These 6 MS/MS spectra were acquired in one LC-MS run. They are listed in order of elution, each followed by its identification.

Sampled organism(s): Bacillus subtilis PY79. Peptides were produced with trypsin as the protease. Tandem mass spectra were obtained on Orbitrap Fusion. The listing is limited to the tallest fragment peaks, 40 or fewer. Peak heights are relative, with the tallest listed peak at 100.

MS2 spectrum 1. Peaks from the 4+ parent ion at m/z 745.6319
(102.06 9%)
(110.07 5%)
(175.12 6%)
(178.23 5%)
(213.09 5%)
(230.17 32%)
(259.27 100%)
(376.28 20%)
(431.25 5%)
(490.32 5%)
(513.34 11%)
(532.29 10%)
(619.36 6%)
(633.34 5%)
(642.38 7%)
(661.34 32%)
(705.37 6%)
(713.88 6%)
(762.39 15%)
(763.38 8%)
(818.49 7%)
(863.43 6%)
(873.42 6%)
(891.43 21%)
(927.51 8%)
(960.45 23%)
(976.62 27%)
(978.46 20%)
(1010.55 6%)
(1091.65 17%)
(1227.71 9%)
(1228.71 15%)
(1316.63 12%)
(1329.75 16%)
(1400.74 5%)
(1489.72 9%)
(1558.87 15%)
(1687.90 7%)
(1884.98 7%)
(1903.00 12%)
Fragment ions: y1 +K[TMT6plex] = 376.28; y2 +N = 490.32; y3 +E = 619.36; y4 +K[TMT6plex] = 976.62; y5 +N[Deamidated] = 1091.65; y6 +H = 1228.71; y7 +T = 1329.75; y9 +TQ = 1558.87; y10 +E = 1687.90; y12 +NT = 1903.00; b2 +[TMT6plex]-SN = 431.25; b3 +T = 532.29; b4 +E = 661.34; b5 +T = 762.39; b6 +E = 891.43; b7 +S = 978.46; y12-18 = 1884.98; b6-18 = 873.42; b7-18 = 960.45; a4 = 633.34; a6 = 863.43; imm(E) = 102.06; imm(H) = 110.07; tag ion = 230.17
Proposed peptide: [TMT6plex]-SNTETESVNTETQTHN[Deamidated]K[TMT6plex]ENK[TMT6plex]
Confidence: 0.99
Next best: -
Error: -1.8 ppm
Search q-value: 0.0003

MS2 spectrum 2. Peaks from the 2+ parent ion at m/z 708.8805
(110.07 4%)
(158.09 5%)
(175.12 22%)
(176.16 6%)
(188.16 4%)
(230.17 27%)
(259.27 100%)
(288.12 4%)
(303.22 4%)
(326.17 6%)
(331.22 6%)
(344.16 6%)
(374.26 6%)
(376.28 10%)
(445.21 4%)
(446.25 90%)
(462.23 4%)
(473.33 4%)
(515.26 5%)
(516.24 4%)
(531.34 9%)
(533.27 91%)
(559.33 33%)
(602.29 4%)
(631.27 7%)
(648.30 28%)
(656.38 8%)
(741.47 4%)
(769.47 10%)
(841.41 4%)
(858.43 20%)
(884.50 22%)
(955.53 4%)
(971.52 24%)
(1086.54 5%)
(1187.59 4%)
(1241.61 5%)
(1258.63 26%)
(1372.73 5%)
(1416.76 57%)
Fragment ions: y1 +R = 175.12; y4 +TGE = 462.23; y5 +A = 533.27; y6 +N[Deamidated] = 648.30; y8 +PL = 858.43; y9 +I = 971.52; y10 +D = 1086.54; b1 +[TMT6plex]-T = 331.22; b2 +D = 446.25; b3 +I = 559.33; b4 +P = 656.38; b5 +L = 769.47; b6 +N[Deamidated] = 884.50; b7 +A = 955.53; y1-17 = 158.09; y3-17 = 344.16; y4-17 = 445.21; y5-18 = 515.26; y5-17 = 516.24; y6-17 = 631.27; y8-17 = 841.41; a1 = 303.22; a3 = 531.34; a5 = 741.47; parent = 1416.76; internal N[Deamidated]AT = 288.12; internal DIP = 326.17; tag ion = 230.17
Proposed peptide: [TMT6plex]-TDIPLN[Deamidated]ATGER
Confidence: 0.99
Next best: -
Error: +0.4 ppm
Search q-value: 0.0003

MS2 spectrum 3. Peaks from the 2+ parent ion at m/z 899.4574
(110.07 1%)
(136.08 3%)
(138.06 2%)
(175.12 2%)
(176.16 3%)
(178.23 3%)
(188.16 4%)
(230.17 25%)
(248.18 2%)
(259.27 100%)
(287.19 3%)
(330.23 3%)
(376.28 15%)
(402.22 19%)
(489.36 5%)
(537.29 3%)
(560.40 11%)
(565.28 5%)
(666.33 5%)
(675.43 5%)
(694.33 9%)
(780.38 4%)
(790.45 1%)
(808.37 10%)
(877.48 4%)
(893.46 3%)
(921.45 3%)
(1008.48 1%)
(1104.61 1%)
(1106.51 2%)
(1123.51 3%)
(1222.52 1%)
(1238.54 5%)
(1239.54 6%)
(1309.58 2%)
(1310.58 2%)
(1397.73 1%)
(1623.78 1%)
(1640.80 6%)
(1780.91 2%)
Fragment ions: y1 +K[TMT6plex] = 376.28; y2 +L = 489.36; y3 +A = 560.40; y4 +D = 675.43; y5 +D = 790.45; y6 +S = 877.48; y8 +NL = 1104.61; b1 +[TMT6plex]-G = 287.19; b2 +D = 402.22; b3 +Y = 565.28; b4 +E = 694.33; b5 +N = 808.37; b6 +L = 921.45; b7 +S = 1008.48; b8 +D = 1123.51; b9 +D = 1238.54; b10 +A = 1309.58; a3 = 537.29; a4 = 666.33; a5 = 780.38; a6 = 893.46; imm(Y) = 136.08; tag ion = 230.17; b9 isotope = 1239.54; b10 isotope = 1310.58
Proposed peptide: [TMT6plex]-GDYENLSDDALK[TMT6plex]
Confidence: 0.90
Next best: -
Error: -10.9 ppm
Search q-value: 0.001

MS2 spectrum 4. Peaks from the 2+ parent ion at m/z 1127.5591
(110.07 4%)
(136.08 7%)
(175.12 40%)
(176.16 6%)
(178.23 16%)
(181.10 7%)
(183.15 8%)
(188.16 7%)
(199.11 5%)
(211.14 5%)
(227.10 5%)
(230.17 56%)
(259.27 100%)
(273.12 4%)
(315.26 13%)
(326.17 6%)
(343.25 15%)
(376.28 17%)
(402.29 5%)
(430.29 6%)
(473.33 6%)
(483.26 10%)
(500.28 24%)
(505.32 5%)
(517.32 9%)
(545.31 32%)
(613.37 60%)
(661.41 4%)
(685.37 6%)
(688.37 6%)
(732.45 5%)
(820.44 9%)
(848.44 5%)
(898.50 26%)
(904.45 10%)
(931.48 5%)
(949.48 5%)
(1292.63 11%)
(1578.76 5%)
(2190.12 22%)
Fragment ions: y1 +R = 175.12; y4 +PIN[Deamidated] = 500.28; y5 +I = 613.37; y8 +LGD = 898.50; b1 +[TMT6plex]-L = 343.25; b2 +S = 430.29; b3 +D = 545.31; y2-17 = 273.12; y4-17 = 483.26; b5-64 = 685.37; b6-64 = 848.44; b7-64 = 949.48; b10-64 = 1292.63; a1 = 315.26; a2 = 402.29; a3 = 517.32; internal IP-28 = 183.15; internal IP = 211.14; internal DIP = 326.17; imm(Y) = 136.08; tag ion = 230.17
Proposed peptide: [TMT6plex]-LSDM[Oxidation]GYTVEDLGDIPIN[Deamidated]R
Confidence: 0.90
Next best: -
Error: -0.1 ppm
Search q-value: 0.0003

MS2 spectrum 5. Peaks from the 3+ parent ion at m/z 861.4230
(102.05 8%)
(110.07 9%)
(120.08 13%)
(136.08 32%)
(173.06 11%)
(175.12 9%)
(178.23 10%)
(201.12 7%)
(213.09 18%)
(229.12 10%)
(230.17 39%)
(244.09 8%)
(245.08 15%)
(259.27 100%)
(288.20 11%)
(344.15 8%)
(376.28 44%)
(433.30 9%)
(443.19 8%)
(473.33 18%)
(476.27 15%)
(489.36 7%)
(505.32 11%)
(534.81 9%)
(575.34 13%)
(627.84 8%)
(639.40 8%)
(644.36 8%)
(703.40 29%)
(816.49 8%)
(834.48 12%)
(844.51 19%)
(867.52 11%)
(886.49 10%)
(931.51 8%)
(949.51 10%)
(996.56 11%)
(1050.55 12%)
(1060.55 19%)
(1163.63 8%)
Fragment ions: b2 +[TMT6plex]-VM[Oxidation] = 476.27; b3 +V = 575.34; b4 +Q = 703.40; b5 +L = 816.49; b6 +D = 931.51; b7 +E = 1060.55; y2-18 = 244.09; y2-17 = 245.08; b4-64 = 639.40; b6-64 = 867.52; b7-64 = 996.56; internal DEV = 344.15; imm(E) = 102.05; imm(Y) = 136.08; tag ion = 230.17
Proposed peptide: [TMT6plex]-VM[Oxidation]VQLDEVDQNDLVAIYENE isolated at M+1
Confidence: 0.85
Next best: -
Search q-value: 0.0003

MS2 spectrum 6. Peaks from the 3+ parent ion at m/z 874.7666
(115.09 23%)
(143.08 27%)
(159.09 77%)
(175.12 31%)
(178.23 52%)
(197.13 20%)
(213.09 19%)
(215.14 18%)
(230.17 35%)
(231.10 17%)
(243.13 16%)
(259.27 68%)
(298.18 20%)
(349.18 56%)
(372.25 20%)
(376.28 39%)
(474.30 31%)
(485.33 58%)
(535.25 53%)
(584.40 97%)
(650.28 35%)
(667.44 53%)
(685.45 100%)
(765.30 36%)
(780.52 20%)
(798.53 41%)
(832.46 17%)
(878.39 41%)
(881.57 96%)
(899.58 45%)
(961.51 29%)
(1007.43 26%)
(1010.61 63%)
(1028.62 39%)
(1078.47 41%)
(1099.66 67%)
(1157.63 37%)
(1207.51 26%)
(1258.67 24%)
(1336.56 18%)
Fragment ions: y1 +R = 175.12; y3 +SS = 349.18; y5 +AD = 535.25; y6 +D = 650.28; y7 +D = 765.30; y8 +L = 878.39; y9 +E = 1007.43; y10 +A = 1078.47; y11 +E = 1207.51; y12 +E = 1336.56; b2 +[TMT6plex]-AA = 372.25; b3 +L = 485.33; b4 +V = 584.40; b5 +T = 685.45; b6 +L = 798.53; b7 +T = 899.58; b8 +E = 1028.62; b9 +A = 1099.66; b5-18 = 667.44; b6-18 = 780.52; b7-18 = 881.57; b8-18 = 1010.61; internal TL-18 = 197.13; internal TE-18 = 213.09; internal TL = 215.14; internal TE = 231.10; internal EL = 243.13; imm(W) = 159.09; tag ion = 230.17
Proposed peptide: [TMT6plex]-AALVTLTEAWEEAELDDADSSR isolated at M+1
Confidence: 0.99
Next best: -
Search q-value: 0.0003